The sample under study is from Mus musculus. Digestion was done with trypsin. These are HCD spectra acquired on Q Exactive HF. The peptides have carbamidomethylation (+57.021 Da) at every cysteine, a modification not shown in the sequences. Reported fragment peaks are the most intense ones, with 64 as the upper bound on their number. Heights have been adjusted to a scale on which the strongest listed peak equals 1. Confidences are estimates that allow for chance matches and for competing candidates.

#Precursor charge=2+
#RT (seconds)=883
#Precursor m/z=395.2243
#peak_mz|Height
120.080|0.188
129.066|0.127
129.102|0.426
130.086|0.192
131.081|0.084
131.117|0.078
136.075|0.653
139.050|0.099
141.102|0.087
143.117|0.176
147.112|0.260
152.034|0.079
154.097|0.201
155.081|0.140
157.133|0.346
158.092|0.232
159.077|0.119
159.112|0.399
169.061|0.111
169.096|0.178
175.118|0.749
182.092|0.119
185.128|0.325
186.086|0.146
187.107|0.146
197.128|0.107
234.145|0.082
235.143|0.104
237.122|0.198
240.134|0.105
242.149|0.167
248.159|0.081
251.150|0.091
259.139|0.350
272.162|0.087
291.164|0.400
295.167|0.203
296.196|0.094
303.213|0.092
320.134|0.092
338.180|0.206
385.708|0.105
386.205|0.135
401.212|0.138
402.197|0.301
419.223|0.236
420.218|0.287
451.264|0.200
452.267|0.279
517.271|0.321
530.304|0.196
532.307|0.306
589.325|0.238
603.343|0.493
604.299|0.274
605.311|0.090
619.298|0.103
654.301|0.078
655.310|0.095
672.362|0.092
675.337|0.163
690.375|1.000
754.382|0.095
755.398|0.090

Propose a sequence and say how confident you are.
* VSALQGSK 99%

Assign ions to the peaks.
147.112 (y1), 234.145 (y2), 291.164 (y3), 419.223 (y4), 532.307 (y5), 603.343 (y6), 690.375 (y7), 187.107 (b2), 129.102 (y1-H2O), 130.086 (y1-NH3), 401.212 (y4-H2O), 402.197 (y4-NH3), 672.362 (y7-H2O), 169.096 (b2-H2O), 240.134 (b3-H2O), 159.112 (a2), 386.205 (internal LQGS)